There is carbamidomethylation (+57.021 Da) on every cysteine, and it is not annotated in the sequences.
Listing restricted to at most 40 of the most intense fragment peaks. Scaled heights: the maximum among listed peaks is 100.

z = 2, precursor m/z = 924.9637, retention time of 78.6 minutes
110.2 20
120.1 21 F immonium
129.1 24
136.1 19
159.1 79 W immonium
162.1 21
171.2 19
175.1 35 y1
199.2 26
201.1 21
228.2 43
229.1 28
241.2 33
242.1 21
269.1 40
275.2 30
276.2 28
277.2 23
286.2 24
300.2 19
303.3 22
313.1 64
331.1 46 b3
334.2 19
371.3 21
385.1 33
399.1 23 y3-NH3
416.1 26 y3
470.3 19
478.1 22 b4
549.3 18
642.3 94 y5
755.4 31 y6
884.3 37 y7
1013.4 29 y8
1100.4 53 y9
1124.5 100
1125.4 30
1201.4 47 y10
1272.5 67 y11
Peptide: GSWFVATSEELPELQR (0.99)
PTMs: none | Formula: C83H125N21O27 | Calculated monoisotopic mass: 1847.9054 Da | Error: +4.0 ppm | Explained intensity: 44% | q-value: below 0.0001 | Observed mass: 1847.913 Da

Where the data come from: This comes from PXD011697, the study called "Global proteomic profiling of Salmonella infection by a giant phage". The analysed material came from Salmonella phage SPN3US. The sample: material: cells; medium: M9CA medium with glucose. Protein digestion was performed with trypsin. The mass spectrometer used for acquisition was Orbitrap Fusion Lumos. Expect fragment mass errors of up to 0.5 m/z.